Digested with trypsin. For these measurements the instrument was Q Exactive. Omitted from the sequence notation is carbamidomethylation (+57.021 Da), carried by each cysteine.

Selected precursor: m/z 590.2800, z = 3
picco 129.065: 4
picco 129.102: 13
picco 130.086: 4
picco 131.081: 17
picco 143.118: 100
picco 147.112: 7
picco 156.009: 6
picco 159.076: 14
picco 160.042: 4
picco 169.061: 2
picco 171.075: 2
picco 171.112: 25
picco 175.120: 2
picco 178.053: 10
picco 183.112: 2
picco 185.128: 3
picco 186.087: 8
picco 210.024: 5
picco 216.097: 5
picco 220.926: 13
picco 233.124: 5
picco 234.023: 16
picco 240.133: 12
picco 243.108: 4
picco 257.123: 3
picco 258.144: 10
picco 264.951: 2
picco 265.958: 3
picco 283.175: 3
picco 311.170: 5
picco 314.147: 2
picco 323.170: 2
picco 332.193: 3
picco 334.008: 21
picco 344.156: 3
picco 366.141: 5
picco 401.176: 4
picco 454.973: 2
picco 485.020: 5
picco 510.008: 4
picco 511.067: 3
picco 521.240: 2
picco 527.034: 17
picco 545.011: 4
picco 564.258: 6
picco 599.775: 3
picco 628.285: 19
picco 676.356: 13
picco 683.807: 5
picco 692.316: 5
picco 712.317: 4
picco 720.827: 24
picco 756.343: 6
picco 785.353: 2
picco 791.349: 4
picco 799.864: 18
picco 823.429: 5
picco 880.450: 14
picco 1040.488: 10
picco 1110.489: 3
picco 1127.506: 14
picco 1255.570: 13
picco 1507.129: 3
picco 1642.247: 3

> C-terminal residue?
K (lysine).

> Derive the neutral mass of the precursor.
With 1.00728 as the proton mass, (m/z − 1.00728) × 3 = 1767.818 Da.

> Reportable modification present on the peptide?
No modification to report.

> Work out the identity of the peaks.
147.112 -> y1; 332.193 -> y3; 676.356 -> y6; 823.429 -> y7; 880.450 -> y8; 1040.488 -> y9; 1127.506 -> y10; 564.258 -> y10^2; 599.775 -> y11^2; 1255.570 -> y12; 628.285 -> y12^2; 692.316 -> y13^2; 720.827 -> y14^2; 756.343 -> y15^2; 799.864 -> y16^2; 171.112 -> b2; 258.144 -> b3; 129.102 -> y1-18; 130.086 -> y1-17; 1110.489 -> y10-17; 683.807 -> y13-17^2; 791.349 -> y16-17^2; 240.133 -> b3-18; 311.170 -> b4-18; 712.317 -> b9-17; 143.118 -> a2; 129.065 -> internal AG; 131.081 -> internal SA-28; 159.076 -> internal SA; 186.087 -> internal GQ; 216.097 -> internal SAG; 243.108 -> internal GQG; 257.123 -> internal AGQ; 314.147 -> internal AGQG; 344.156 -> internal SAGQ

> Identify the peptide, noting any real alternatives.
GISAGQGASCGFGMRGQK 0.99

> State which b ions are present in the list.
b2 and b3.

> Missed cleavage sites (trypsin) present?
Missed cleavage count: 1; located after R15.

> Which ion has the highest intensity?
The peak at m/z 143.118 is assigned to a2, which represents the first 2 residues (GI), charge 1+, minus CO.

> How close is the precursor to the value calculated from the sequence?
That is an error of +2.1 ppm, since the calculated m/z is 590.2788.